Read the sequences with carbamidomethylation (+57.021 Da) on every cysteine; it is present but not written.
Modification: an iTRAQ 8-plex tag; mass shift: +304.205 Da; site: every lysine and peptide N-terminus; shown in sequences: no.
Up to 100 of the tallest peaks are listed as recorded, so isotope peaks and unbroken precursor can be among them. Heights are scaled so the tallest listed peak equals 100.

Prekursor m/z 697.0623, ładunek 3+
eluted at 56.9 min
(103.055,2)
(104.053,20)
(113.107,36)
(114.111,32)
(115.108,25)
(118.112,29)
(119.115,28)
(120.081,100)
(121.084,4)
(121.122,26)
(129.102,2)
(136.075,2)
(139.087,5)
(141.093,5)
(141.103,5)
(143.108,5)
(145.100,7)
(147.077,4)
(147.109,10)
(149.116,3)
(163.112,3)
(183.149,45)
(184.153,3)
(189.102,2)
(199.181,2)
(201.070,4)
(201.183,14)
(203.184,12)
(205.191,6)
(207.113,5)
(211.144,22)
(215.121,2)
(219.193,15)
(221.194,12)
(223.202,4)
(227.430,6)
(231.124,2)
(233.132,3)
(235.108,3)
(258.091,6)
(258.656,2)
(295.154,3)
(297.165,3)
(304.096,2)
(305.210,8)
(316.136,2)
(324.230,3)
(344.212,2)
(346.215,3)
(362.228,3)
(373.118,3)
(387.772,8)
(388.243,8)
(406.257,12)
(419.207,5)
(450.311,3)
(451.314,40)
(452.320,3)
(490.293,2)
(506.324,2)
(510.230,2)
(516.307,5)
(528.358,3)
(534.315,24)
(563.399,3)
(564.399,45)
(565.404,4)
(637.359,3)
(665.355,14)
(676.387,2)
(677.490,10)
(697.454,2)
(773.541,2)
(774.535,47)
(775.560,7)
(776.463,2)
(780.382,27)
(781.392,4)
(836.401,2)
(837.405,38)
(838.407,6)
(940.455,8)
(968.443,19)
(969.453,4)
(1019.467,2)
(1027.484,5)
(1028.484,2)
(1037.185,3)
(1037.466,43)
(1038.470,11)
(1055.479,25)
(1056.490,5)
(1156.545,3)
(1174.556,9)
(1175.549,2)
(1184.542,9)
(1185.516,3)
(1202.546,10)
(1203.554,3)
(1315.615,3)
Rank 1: TQMDGMSFLPILK
Estimated confidence: high, 90%
Other possibilities: none close
Chemical formula: C80[13C]14H157N21[15N]2O25S2 | Backbone bonds with an ion: 12 of 12 | Protein match: N-acetylglucosamine-6-sulfatase (GNS, A0A8C2NGH1) | Protein positions: 444-456 | Residues the ladder does not order: none
Ions assigned: 104.05 [immonium M]; 113.11 [reporter]; 114.11 [reporter]; 115.11 [reporter]; 118.11 [reporter]; 119.12 [reporter]; 121.12 [reporter]; 183.15 [internal LP-CO]; 184.15 [internal LP-CO iso1]; 207.11 [internal SF-CO]; 211.14 [internal LP]; 235.11 [internal SF]; 304.10 [internal MDG]; 305.21 [whole tag]; 387.77 [y4++]; 406.26 [b1]; 451.31 [y1]; 452.32 [y1 iso1]; 506.32 [a2]; 516.31 [b2-H2O]; 534.32 [b2]; 564.40 [y2]; 565.40 [y2 iso1]; 637.36 [a3]; 665.36 [b3]; 677.49 [y3]; 774.54 [y4]; 780.38 [b4]; 781.39 [b4 iso1]; 837.41 [b5]; 838.41 [b5 iso1]; 968.44 [b6]; 969.45 [b6 iso1]; 1027.48 [a7]; 1028.48 [a7 iso1]; 1037.47 [b7-H2O]; 1038.47 [b7-H2O iso1]; 1055.48 [b7]; 1056.49 [b7 iso1]; 1184.54 [b8-H2O]; 1185.52 [b8-NH3]; 1202.55 [b8]; 1203.55 [b8 iso1]; 1315.62 [b9]

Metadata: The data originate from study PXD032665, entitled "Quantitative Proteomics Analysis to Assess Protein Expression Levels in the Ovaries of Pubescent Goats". The origin of the sample is Capra hircus. Digestion was done with trypsin. Mass spectrometer used: Q Exactive HF.